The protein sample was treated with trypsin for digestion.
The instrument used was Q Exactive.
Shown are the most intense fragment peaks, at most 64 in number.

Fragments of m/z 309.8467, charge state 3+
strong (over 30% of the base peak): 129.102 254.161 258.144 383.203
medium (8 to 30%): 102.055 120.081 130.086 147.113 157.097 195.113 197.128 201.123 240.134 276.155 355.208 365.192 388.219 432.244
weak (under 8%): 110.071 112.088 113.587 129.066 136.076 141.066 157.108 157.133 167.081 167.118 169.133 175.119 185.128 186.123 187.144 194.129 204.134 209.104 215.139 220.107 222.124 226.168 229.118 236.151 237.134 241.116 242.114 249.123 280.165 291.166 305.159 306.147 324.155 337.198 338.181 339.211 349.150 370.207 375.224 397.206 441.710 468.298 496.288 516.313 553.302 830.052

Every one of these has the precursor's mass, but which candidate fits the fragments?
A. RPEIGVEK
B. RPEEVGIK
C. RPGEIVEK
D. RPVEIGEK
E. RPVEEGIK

Answer: A
b and y ions matched: 7 for A, 3 for B, 5 for C, 3 for D and 2 for E.

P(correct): 99%
Peak labels: 102.055 Imm-E | 112.088 Imm-R-NH3 | 129.102 y1-H2O | 130.086 y1-NH3 | 147.113 y1 | 157.097 internal GV | 201.123 internal VE-CO | 226.168 a2 | 229.118 internal VE | 236.151 b2-H2O | 237.134 b2-NH3 | 240.134 b4-NH3 2+ | 254.161 b2 | 258.144 y2-H2O | 276.155 y2 | 355.208 a3 | 365.192 b3-H2O | 375.224 y3 | 383.203 b3 | 397.206 internal PEIG | 432.244 y4 | 496.288 b4